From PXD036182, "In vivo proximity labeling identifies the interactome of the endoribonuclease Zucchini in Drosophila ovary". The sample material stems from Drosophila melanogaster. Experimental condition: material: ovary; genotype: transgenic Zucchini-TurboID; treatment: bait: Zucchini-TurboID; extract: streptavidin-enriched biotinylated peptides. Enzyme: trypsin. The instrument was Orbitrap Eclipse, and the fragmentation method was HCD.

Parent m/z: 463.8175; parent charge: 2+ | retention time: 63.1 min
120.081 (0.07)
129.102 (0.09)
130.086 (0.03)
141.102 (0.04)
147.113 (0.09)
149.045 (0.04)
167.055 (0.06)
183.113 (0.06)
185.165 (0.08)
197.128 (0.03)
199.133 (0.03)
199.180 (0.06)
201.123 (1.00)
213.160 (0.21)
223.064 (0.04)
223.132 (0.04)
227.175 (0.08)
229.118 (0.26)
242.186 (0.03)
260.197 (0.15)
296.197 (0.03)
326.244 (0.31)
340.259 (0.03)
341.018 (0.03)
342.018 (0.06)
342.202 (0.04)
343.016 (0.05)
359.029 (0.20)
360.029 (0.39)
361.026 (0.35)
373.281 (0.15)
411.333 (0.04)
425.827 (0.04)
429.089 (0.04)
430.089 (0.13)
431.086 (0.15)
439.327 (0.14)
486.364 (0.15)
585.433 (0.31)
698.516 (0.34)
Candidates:
  DLIVILLK (99%)
Modified residues: none; Molecular formula: C45H83N9O11; Calculated monoisotopic mass: 925.6212 Da; Bonds covered: 6 of 7; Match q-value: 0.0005; Taxon: Drosophila melanogaster; Observed mass: 925.620 Da
Peak identities: y1 = 147.113 | y2 = 260.197 | y3 = 373.281 | y4 = 486.364 | y5 = 585.433 | y6 = 698.516 | b2 = 229.118 | b3 = 342.202 | y1-H2O = 129.102 | y1-NH3 = 130.086 | y2-H2O = 242.186 | a2 = 201.123 | int(IV-CO) = 185.165 | int(LI-CO) = 199.180 | int(IV) = 213.160 | int(LI) = 227.175 | int(LIV) = 326.244 | int(ILL) = 340.259 | int(LIVI) = 439.327